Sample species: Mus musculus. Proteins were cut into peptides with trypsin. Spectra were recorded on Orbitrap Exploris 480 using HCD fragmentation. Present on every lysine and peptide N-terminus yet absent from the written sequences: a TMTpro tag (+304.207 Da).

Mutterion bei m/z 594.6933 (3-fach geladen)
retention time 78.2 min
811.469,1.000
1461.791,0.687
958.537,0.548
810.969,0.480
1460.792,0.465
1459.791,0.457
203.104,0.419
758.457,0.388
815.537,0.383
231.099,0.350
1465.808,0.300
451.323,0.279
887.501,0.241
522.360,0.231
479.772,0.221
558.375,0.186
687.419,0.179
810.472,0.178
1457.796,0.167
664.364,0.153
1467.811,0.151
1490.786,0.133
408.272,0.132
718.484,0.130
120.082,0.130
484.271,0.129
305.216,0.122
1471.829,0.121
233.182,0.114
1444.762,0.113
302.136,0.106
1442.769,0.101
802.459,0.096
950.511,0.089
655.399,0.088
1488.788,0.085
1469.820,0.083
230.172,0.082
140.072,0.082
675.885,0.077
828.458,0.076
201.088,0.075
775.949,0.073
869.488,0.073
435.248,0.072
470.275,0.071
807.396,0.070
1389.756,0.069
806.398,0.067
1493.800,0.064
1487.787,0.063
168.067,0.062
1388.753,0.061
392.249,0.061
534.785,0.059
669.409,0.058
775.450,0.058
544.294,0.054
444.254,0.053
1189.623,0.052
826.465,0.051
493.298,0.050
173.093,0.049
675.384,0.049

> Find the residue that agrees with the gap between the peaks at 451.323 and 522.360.
The spacing of 71.037 matches alanine (A), whose residue mass is 71.037.

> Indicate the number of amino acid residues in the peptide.
It has 11 residues.

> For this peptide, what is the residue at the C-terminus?
K, lysine.

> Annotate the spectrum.
451.323 y1; 522.360 y2; 718.484 y4; 815.537 y5; 408.272 y5++; 392.249 b1; 493.298 b2; 664.364 b4; 484.271 b6++; 950.511 b6-NH3; 120.082 immonium F; 305.216 cleaved tag

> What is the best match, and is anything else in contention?
STGNFRPPVAK
P(correct): 99%
Also possible: nothing close